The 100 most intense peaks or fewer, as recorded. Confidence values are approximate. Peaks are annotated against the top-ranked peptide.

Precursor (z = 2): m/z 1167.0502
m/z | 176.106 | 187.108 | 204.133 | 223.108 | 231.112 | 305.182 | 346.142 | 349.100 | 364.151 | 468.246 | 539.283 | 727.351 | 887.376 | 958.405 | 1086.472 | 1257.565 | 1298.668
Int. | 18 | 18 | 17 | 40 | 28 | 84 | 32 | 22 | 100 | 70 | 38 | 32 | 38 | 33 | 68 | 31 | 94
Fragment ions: 364.151 -> b3, 305.182 -> y3, 468.246 -> y4, 1086.472 -> y11, 539.283 -> y5, 887.376 -> y8, 958.405 -> y9, 346.142 -> b3-H2O, 727.351 -> y7, 231.112 -> b2-H2O, 349.100 -> internal C[+57.0215]GM, 187.108 -> y2-NH3, 204.133 -> y2
First choice: FTDVATGSLGQGLGAAC[+57.0215]GMAYTGK
Estimated confidence: very likely
Chemical formula: C99H157N27O34S2; Share of listed intensity explained: 76%; Backbone bonds with an ion: 9 of 23; Protein: Transketolase (TKT, P29401); Species: Homo sapiens; Precursor neutral mass: 2332.086 Da

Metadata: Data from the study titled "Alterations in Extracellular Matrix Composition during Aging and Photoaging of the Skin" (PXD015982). Species: Homo sapiens. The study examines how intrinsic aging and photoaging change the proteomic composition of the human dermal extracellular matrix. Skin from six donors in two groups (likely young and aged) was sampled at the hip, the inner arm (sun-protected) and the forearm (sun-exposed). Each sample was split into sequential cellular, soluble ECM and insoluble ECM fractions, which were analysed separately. Experimental condition: material: skin, hip; extract: cellular fraction (NaCl/CHAPS). Cleavage enzyme: trypsin. Measurements were performed with LTQ Orbitrap Velos as the instrument.